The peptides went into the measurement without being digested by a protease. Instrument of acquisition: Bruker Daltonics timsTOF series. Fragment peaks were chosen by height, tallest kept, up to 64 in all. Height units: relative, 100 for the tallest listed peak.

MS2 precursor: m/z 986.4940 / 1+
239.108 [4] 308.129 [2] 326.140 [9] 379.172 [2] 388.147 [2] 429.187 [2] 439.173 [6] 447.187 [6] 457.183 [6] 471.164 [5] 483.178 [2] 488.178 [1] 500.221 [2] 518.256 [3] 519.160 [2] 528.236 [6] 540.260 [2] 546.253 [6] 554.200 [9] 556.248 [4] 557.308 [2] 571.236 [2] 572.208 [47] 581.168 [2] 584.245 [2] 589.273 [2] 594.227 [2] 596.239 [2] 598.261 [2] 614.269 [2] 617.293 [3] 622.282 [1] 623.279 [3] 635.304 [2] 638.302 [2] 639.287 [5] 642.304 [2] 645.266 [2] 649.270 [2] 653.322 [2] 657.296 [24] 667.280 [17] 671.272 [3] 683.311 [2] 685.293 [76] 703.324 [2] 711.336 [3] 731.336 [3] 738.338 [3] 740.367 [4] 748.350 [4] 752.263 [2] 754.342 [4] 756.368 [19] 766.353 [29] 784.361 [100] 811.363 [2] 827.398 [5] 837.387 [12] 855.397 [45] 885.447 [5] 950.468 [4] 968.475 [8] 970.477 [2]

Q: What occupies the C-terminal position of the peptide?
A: Leucine or isoleucine (L/I)

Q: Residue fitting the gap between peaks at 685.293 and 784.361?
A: gap=99.068; residue=valine (V); residue mass=99.068

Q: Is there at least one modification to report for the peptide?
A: Negative.

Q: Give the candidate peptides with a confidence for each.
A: THSMDLVAL
ID confidence: secure
Competing matches: none

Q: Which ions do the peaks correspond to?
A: 326.140 is b3, 429.187 is a4, 439.173 is b4-H2O, 447.187 is internal SMDL, 457.183 is b4, 471.164 is internal HSMD, 554.200 is b5-H2O, 572.208 is b5, 657.296 is a6, 667.280 is b6-H2O, 685.293 is b6, 756.368 is a7, 766.353 is b7-H2O, 784.361 is b7, 827.398 is a8, 837.387 is b8-H2O, 855.397 is b8, 885.447 is y8, 968.475 is precursor-H2O

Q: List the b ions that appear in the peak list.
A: b3, b4, b5, b6, b7 and b8.

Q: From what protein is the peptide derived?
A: Peroxisomal N(1)-acetyl-spermine/spermidine oxidase (PAOX, Q6QHF9), residues 197 to 205.

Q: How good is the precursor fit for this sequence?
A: The error is -3.6 ppm, given a calculated m/z of 986.4975.

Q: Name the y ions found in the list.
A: y8.